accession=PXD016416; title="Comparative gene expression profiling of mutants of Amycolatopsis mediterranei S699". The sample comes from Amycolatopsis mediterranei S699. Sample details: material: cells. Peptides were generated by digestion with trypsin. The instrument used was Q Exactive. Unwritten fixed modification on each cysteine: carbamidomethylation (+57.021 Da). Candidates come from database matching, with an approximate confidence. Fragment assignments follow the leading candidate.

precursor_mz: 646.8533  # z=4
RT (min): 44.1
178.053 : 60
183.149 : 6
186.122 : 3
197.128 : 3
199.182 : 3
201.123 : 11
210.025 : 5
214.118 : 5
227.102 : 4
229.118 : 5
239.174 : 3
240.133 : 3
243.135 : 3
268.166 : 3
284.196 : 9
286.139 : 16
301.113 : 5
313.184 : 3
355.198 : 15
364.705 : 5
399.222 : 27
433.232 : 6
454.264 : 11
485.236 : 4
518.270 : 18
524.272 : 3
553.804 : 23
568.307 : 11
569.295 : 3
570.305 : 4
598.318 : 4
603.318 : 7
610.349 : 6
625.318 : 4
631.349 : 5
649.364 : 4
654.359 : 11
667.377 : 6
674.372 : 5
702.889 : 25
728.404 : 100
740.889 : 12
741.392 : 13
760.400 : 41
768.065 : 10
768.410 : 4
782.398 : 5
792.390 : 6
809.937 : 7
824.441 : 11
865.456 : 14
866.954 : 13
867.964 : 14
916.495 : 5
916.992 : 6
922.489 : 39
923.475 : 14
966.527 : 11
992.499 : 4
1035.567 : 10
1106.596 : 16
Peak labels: 518.270 -> y6; 631.349 -> y7 +I; 728.404 -> y8 +P; 364.705 -> y8(2+); 865.456 -> y9 +H; 433.232 -> y9(2+); 922.489 -> y10 +G; 1035.567 -> y11 +L; 1106.596 -> y12 +A; 553.804 -> y12(2+); 610.349 -> y13(2+) +I; 674.372 -> y15(2+) +GA; 702.889 -> y16(2+) +G; 760.400 -> y17(2+) +N[Deamidated]; 809.937 -> y18(2+) +V; 866.954 -> y19(2+) +N; 916.495 -> y20(2+) +V; 824.441 -> y26(3+); 284.196 -> b3 +LGL; 399.222 -> b4 +D; 625.318 -> b6 +PE; 966.527 -> b9 +KVN; 186.122 -> internal-VN-CO; 201.123 -> internal-LD-CO; 214.118 -> internal-VN; 227.102 -> internal-PE; 229.118 -> internal-LD; 268.166 -> internal-PIG; 286.139 -> internal-GLD; 301.113 -> internal-N[Deamidated]GGA; 313.184 -> internal-VNV; 355.198 -> internal-PEK; 454.264 -> internal-PEKV; 568.307 -> internal-PEKVN; 667.377 -> internal-PEKVNV; 916.992 -> y20(2+) iso1
Assignment: LGLDPEKVNVN[Deamidated]GGAIALGHPIGASGAR
Certainty: near certain
Elemental formula: C112H186N34O36 | Monoisotopic mass: 2583.3769 Da | Error: +2.8 ppm | Intensity explained: 71% | Backbone bonds with an ion: 18 of 26 | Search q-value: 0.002 | From protein: Probable acetyl-CoA acetyltransferase (RAM_08015, A0A9R0U702) | Location: 331-357 | Precursor neutral mass: 2583.384 Da | Order taken from the database: G2-L3, P5-E6, G13-A14, G22-R27